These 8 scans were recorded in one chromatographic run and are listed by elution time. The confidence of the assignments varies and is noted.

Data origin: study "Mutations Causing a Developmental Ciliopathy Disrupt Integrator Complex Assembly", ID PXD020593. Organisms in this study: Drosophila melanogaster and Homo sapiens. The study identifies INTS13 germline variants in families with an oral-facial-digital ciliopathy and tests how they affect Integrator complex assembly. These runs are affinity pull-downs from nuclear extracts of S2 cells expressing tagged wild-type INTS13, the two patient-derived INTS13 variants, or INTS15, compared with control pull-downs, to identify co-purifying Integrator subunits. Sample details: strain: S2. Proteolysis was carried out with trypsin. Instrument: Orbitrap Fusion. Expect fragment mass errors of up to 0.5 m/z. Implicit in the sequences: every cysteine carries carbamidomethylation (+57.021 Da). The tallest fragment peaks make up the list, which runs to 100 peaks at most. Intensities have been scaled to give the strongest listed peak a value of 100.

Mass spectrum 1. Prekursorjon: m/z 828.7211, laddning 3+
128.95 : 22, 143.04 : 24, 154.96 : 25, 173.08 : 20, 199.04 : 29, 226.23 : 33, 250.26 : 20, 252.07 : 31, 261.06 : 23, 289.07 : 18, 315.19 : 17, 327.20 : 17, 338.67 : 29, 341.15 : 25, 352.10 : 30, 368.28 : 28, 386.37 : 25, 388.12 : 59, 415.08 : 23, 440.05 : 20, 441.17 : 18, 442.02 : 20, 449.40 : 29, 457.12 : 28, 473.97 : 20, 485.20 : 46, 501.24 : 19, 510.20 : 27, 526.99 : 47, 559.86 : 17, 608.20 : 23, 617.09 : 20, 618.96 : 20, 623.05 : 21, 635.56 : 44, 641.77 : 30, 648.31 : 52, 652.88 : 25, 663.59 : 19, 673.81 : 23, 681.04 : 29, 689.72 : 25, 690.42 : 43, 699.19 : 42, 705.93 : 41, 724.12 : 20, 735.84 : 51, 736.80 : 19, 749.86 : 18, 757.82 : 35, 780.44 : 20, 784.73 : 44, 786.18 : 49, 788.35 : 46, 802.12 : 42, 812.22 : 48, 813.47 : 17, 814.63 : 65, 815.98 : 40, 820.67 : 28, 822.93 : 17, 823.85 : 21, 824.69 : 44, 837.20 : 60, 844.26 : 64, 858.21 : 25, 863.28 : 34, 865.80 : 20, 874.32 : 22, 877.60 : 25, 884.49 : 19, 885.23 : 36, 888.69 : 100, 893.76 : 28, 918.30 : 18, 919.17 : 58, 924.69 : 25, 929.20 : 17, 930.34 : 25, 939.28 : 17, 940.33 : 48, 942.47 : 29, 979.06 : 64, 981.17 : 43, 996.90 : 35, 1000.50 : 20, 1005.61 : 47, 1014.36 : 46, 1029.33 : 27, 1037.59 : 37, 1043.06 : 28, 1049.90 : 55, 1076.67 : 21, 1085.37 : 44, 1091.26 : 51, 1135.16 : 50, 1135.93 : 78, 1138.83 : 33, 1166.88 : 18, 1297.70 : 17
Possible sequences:
1. AAATAAATTDAASGNSN[Deamidated]SSSKPSTSTR: 65%
2. AAATAAATTDAASGN[Deamidated]SNSSSKPSTSTR: 30%
Same sequence; the site is what is uncertain.
Precursor neutral mass: 2483.141 Da
Peak labels, assuming the first: 143.04 (b2); 315.19 (b4); 368.28 (b5-H2O); 386.37 (b5); 457.12 (b6); 510.20 (b7-H2O); 648.31 (y6); 705.93 (y14++); 724.12 (y23+++ or b17++); 757.82 (y24+++); 784.73 (y16++); 820.67 (y17++); 822.93 (precursor-H2O+++); 863.28 (y8); 919.17 (b21++); 979.06 (y20++); 1014.36 (y21++); 1037.59 (y10); 1049.90 (y22++); 1085.37 (y23++); 1135.93 (y24++)

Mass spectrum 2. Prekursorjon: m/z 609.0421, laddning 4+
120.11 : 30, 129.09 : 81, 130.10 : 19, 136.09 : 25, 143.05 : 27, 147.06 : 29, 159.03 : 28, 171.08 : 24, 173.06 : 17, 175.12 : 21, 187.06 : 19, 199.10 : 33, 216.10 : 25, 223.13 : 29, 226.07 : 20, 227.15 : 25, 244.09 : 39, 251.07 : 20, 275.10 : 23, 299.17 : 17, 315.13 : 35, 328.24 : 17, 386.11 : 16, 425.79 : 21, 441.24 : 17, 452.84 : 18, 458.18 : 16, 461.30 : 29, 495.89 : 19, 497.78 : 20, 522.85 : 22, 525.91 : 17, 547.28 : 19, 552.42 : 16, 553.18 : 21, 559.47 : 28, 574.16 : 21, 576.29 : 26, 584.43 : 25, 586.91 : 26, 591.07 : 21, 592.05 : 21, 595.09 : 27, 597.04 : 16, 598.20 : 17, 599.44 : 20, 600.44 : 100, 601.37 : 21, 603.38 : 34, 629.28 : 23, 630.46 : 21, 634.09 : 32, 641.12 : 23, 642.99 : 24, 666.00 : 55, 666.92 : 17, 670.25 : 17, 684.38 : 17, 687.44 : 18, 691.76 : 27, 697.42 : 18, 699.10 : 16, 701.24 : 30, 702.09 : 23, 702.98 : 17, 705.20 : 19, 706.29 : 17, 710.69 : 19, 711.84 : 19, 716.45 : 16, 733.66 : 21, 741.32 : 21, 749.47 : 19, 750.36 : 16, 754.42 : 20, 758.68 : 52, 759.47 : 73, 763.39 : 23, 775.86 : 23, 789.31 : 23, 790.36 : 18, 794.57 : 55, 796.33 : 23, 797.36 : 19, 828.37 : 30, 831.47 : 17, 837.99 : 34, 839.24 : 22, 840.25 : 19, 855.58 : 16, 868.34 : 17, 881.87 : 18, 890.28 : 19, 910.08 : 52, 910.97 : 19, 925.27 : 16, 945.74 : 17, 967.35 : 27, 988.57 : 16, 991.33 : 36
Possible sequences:
1. NEAAASAGSSADAAAANIKKDEN[Deamidated]GAK: 95%
Molecular formula: C97H161N31O42
Monoisotopic mass: 2432.1415 Da
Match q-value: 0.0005
Precursor neutral mass: 2432.139 Da
Peak labels: 129.09 (y1-H2O); 147.06 (y1); 216.10 (a2); 226.07 (b2-H2O); 244.09 (b2); 275.10 (y3); 315.13 (b3); 386.11 (b4); 552.42 (b13++); 598.20 (b7-NH3); 634.09 (y6); 666.00 (y13++); 741.32 (b9-H2O); 758.68 (y15++); 794.57 (y16++); 828.37 (b10-H2O); 837.99 (y17++); 910.08 (y19++); 945.74 (y20++)

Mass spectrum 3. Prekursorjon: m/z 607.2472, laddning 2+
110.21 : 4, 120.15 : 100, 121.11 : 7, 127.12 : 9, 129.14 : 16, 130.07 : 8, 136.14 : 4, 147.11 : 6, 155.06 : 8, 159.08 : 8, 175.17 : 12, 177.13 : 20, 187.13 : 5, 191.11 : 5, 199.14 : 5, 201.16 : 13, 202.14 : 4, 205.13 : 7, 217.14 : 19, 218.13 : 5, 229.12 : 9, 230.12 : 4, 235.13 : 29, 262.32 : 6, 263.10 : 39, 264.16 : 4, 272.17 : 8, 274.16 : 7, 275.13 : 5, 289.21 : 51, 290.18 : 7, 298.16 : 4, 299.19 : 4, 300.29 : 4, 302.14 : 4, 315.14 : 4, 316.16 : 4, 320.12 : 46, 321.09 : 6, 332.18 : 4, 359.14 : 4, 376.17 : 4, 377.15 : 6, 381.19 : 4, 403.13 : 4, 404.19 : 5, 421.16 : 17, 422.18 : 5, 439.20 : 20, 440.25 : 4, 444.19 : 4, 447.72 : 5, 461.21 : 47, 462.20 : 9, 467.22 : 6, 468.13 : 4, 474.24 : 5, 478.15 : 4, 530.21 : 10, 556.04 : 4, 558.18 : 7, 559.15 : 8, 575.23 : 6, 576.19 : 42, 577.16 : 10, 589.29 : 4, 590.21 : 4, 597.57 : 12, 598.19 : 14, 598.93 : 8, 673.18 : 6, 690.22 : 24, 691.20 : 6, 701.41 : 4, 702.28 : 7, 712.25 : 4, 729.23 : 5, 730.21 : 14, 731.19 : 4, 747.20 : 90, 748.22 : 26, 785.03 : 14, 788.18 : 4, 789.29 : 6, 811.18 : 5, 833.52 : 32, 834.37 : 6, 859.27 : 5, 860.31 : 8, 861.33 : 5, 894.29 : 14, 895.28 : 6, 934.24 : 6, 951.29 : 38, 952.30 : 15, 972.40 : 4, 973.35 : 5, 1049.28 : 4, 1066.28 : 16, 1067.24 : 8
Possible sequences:
1. FDGFGNN[Deamidated]GDNR: 98%
Molecular formula: C50H68N16O20
Monoisotopic mass: 1212.4796 Da
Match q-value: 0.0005
Precursor neutral mass: 1212.480 Da
Peak labels: 175.17 (y1); 235.13 (a2); 263.10 (b2); 272.17 (y2-NH3); 289.21 (y2); 302.14 (b3-H2O); 320.12 (b3); 404.19 (y3); 439.20 (a4); 444.19 (y4-NH3); 461.21 (y4); 462.20 (y4 isotope); 467.22 (b4); 558.18 (y5-H2O); 559.15 (y5-NH3); 576.19 (y5); 577.16 (y5 isotope); 598.19 (precursor-H2O++); 673.18 (y6-NH3); 690.22 (y6); 691.20 (y6 isotope); 729.23 (y7-H2O); 730.21 (y7-NH3); 731.19 (y7-NH3 isotope); 747.20 (y7); 748.22 (y7 isotope); 894.29 (y8); 895.28 (y8 isotope); 951.29 (y9); 952.30 (y9 isotope); 1066.28 (y10); 1067.24 (y10 isotope)

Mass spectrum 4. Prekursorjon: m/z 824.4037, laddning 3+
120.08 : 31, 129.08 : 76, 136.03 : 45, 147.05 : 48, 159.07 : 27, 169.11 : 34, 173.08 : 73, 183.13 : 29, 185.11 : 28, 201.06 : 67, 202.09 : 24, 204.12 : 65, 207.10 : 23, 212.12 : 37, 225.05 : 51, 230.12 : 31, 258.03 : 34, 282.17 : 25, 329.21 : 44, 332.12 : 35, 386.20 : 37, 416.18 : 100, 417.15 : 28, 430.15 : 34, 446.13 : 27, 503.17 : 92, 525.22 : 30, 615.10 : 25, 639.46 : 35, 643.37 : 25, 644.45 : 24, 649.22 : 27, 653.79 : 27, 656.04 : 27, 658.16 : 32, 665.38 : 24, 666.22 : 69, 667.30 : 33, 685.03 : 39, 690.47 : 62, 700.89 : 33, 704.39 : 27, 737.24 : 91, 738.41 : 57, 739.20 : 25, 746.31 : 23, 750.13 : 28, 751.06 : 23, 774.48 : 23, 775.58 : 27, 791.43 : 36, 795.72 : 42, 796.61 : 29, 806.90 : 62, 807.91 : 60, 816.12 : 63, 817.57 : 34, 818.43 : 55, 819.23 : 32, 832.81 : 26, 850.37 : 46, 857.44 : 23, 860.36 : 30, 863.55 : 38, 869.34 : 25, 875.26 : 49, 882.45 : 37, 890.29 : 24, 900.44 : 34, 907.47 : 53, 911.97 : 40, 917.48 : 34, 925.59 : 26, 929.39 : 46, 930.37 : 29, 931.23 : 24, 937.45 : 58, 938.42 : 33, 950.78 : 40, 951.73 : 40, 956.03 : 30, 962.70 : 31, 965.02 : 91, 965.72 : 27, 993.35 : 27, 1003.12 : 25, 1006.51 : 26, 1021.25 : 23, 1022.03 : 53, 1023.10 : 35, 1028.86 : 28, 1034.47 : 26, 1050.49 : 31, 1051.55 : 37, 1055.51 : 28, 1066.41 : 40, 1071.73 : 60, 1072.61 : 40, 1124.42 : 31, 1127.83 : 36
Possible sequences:
1. AEQTLDAQN[Deamidated]GKYTLSIAYSPDGK: 90%
Molecular formula: C107H167N27O40
Monoisotopic mass: 2470.1864 Da
Precursor neutral mass: 2470.189 Da
Peak labels: 129.08 (y1-H2O); 136.03 (immonium Y); 147.05 (y1); 173.08 (a2); 201.06 (b2); 204.12 (y2); 416.18 (y4); 417.15 (y4 isotope); 430.15 (b4); 503.17 (y5); 658.16 (b6 or y12++); 666.22 (y6); 667.30 (y6 isotope); 737.24 (y7); 818.43 (precursor-H2O+++); 850.37 (y8); 857.44 (b8); 907.47 (y17++); 937.45 (y9); 938.42 (y9 isotope); 956.03 (y18-H2O++); 965.02 (y18++); 1028.86 (b19++); 1050.49 (y10)

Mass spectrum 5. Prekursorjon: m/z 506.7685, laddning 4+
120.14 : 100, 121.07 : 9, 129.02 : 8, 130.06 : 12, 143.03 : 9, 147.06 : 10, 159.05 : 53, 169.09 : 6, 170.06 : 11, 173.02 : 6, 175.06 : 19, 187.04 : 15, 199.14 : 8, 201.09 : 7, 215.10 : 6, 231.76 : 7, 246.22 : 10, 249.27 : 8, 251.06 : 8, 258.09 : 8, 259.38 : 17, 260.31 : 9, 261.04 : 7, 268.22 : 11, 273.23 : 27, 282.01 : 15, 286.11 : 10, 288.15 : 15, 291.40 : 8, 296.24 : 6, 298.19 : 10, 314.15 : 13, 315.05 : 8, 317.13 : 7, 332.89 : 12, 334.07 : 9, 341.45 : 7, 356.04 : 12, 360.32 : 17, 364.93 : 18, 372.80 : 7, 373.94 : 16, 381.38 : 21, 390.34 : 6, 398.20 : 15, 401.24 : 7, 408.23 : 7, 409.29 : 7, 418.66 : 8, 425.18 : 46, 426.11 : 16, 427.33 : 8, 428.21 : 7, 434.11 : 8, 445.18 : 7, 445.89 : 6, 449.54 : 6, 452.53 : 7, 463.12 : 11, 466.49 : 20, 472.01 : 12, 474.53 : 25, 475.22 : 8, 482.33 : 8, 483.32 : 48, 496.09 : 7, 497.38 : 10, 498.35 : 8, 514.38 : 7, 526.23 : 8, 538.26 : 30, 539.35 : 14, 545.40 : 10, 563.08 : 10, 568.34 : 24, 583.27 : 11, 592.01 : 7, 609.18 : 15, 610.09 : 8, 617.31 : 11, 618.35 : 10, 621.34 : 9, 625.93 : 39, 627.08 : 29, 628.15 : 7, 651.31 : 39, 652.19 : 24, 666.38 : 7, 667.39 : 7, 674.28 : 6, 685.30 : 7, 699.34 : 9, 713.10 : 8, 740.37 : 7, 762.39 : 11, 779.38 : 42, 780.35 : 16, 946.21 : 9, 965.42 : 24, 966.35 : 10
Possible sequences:
1. M[Oxidation]LHQTFN[Deamidated]GIWQLLHIR: 98%
Molecular formula: C93H142N26O23S
Monoisotopic mass: 2023.0462 Da
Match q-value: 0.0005
Precursor neutral mass: 2023.045 Da
Peak labels: 120.14 (immonium F); 159.05 (immonium W); 175.06 (y1); 261.04 (b2); 288.15 (y2); 314.15 (b5++); 398.20 (b3); 425.18 (y3); 426.11 (y3 isotope); 445.18 (b7++); 483.32 (y7++); 526.23 (b4); 538.26 (y4); 539.35 (y4 isotope); 568.34 (y9++); 609.18 (b5-H2O); 625.93 (y10++); 651.31 (y5); 699.34 (y11++); 762.39 (y6-NH3); 779.38 (y6); 780.35 (y6 isotope); 965.42 (y7); 966.35 (y7 isotope)

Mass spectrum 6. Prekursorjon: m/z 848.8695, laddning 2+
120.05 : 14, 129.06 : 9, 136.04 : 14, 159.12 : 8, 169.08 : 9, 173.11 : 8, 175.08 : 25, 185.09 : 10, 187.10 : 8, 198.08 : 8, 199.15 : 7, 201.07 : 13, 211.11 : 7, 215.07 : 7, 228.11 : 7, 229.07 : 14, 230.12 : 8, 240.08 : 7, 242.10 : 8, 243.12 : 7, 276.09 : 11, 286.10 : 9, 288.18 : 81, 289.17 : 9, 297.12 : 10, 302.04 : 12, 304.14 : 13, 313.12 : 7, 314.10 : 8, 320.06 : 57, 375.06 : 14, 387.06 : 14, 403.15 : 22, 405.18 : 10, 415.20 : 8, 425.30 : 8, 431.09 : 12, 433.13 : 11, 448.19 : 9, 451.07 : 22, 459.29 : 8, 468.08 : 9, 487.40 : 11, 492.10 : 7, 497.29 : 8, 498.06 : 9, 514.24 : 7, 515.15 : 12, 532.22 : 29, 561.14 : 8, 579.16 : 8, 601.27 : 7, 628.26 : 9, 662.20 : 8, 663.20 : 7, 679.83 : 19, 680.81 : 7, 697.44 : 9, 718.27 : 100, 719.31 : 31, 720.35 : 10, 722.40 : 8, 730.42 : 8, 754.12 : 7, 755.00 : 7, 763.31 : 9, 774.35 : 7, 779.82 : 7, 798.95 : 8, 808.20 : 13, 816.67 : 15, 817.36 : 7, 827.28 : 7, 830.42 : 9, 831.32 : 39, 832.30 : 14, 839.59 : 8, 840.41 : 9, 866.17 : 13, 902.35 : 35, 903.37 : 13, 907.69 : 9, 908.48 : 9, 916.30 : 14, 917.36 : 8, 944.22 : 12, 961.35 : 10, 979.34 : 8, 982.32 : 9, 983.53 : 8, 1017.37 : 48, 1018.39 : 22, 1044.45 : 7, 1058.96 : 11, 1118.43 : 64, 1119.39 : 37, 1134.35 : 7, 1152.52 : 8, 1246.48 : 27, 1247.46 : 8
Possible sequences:
1. N[Deamidated]GMM[Oxidation]QTDAIWEDLR: 65%
2. N[Deamidated]GM[Oxidation]MQTDAIWEDLR: 35%
Same sequence; the site is what is uncertain.
Precursor neutral mass: 1695.724 Da
Peak labels, assuming the first: 159.12 (immonium W); 175.08 (y1); 276.09 (a3); 288.18 (y2); 304.14 (b3); 403.15 (y3); 451.07 (b4); 514.24 (y4-H2O); 515.15 (y4-NH3); 532.22 (y4); 561.14 (b5-H2O); 579.16 (b5); 662.20 (b6-H2O); 697.44 (y11++); 718.27 (y5); 719.31 (y5 isotope); 831.32 (y6); 832.30 (y6 isotope); 866.17 (b8); 902.35 (y7); 903.37 (y7 isotope); 961.35 (b9-H2O); 979.34 (b9); 1017.37 (y8); 1018.39 (y8 isotope); 1118.43 (y9); 1119.39 (y9 isotope); 1246.48 (y10); 1247.46 (y10 isotope)

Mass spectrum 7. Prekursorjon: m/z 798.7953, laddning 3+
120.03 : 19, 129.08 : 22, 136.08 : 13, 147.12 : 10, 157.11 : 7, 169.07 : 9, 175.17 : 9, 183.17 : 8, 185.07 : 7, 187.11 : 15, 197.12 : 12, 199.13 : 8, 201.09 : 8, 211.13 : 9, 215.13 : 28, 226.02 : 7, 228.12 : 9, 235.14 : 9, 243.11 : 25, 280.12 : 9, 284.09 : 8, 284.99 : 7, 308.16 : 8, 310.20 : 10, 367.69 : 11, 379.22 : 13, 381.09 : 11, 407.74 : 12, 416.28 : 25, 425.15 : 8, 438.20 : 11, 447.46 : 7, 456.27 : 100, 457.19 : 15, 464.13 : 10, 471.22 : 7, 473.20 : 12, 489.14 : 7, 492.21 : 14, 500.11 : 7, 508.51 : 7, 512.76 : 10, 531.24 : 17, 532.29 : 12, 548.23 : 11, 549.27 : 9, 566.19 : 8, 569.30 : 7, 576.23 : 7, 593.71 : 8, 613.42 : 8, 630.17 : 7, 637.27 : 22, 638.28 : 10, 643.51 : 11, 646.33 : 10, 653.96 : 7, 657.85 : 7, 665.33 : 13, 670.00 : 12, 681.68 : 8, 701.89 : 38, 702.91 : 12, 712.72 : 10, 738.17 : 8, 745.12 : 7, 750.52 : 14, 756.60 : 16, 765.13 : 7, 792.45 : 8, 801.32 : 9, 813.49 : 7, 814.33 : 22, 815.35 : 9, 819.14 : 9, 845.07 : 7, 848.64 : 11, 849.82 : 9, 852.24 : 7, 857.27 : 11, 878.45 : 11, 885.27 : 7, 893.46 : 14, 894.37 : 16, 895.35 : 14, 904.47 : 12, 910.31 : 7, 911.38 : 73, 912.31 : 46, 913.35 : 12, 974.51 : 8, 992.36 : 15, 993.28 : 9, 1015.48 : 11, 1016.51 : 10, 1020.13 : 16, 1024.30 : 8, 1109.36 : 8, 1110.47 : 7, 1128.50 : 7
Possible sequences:
1. EILPLVQQAPPLALPPAN[Deamidated]DKIR: 95%
Molecular formula: C110H184N28O31
Monoisotopic mass: 2393.3682 Da
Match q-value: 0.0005
Precursor neutral mass: 2393.364 Da
Peak labels: 157.11 (y1-H2O); 175.17 (y1); 215.13 (a2); 243.11 (b2); 407.74 (y7++); 416.28 (y3); 425.15 (a4); 456.27 (y8++); 512.76 (y9++); 531.24 (y4); 548.23 (b5-H2O or y10++); 566.19 (b5); 593.71 (b11++); 646.33 (y5); 665.33 (b6); 701.89 (y13++); 801.32 (y15++); 814.33 (y7); 815.35 (y7 isotope); 893.46 (a8 or y8-H2O); 894.37 (y8-NH3); 904.47 (b8-NH3); 911.38 (y8); 912.31 (y8 isotope); 974.51 (b9-H2O); 1020.13 (y19++)

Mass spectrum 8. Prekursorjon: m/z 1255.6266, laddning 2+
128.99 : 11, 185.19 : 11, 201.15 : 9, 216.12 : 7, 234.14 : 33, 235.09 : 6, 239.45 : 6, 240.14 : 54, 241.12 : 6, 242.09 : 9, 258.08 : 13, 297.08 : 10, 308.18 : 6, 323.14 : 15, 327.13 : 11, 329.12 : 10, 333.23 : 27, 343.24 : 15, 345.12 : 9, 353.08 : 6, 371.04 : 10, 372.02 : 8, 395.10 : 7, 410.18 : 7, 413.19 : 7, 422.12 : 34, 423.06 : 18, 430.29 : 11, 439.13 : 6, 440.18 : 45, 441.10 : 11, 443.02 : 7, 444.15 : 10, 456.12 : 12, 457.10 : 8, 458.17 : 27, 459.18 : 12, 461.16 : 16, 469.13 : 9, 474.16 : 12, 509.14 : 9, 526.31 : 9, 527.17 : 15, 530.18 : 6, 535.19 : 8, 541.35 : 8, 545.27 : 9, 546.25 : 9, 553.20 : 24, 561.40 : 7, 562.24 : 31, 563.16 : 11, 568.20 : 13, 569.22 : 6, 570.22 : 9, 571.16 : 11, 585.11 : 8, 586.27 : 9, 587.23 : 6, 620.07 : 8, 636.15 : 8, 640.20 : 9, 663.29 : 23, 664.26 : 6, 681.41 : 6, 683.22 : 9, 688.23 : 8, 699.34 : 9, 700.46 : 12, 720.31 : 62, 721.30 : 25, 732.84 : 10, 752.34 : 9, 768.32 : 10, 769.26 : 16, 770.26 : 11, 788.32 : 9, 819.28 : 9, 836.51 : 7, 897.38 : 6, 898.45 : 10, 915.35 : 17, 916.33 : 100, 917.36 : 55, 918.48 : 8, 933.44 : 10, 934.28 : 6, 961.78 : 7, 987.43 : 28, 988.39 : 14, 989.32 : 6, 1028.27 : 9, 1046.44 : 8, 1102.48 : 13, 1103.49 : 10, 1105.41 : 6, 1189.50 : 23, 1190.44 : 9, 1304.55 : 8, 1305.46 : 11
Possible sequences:
1. GTVISLQSFLCN[Deamidated]SDAPVGTTQVSK: 95%
Molecular formula: C107H176N28O39S
Monoisotopic mass: 2509.2370 Da
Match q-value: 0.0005
Precursor neutral mass: 2509.239 Da
Peak labels: 128.99 (y1-H2O); 216.12 (y2-H2O); 234.14 (y2); 240.14 (b3-H2O); 258.08 (b3); 333.23 (y3); 343.24 (a4); 353.08 (b4-H2O); 371.04 (b4); 440.18 (b5-H2O); 441.10 (b5-H2O isotope); 444.15 (y4-NH3); 458.17 (b5); 461.16 (y4); 553.20 (b6-H2O); 562.24 (y5); 563.16 (y5 isotope); 571.16 (b6); 663.29 (y6); 664.26 (y6 isotope); 681.41 (b7-H2O); 699.34 (b7); 720.31 (y7); 721.30 (y7 isotope); 732.84 (y14++); 768.32 (b8-H2O); 769.26 (b8-NH3); 819.28 (y8); 897.38 (y17-H2O++); 898.45 (y9-H2O); 915.35 (b9-H2O); 916.33 (y9); 917.36 (y9 isotope); 933.44 (b9); 934.28 (b9 isotope); 987.43 (y10); 988.39 (y10 isotope); 1046.44 (b10); 1102.48 (y11); 1103.49 (y11 isotope); 1189.50 (y12 or b11-NH3)